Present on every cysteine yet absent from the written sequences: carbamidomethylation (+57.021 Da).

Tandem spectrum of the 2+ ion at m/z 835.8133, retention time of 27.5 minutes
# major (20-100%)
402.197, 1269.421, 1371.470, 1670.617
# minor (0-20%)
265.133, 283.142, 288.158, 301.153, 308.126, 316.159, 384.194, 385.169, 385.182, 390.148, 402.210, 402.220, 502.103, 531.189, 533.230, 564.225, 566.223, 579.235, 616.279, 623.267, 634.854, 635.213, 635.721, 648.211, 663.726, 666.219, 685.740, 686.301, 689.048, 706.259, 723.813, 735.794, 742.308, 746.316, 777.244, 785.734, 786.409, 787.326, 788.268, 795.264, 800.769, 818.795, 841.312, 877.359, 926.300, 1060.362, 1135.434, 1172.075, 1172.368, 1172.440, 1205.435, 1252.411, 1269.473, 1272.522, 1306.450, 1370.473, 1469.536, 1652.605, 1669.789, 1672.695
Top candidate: NSVTPDMMEEM(ox)Y(ph)K
Estimated confidence: confident, 99%
Calculated monoisotopic mass: 1669.6075 Da
Share of listed intensity explained: 57%
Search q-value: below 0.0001
Protein: Large ribosomal subunit protein uL18 (RPL5, P46777)
Protein positions: 229-241
Organism: Homo sapiens
Observed mass: 1669.612 Da
Ions assigned: 1670.617 -> prec, 1269.421 -> y9, 402.197 -> b4, 795.264 -> y5, 1370.473 -> y10, 1469.536 -> y11, 685.740 -> y10++, 926.300 -> y6, 635.213 -> y9++, 301.153 -> b3, 666.219 -> y4, 283.142 -> b3-H2O, 385.169 -> b4-NH3, 1172.368 -> y8, 777.244 -> y5-H2O, 648.211 -> y4-H2O

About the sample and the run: Source organism: Homo sapiens. Experimental condition: strain: HEK293T; material: cell lysate; extract: TiO2 phosphopeptide enrichment. The sample was digested using trypsin.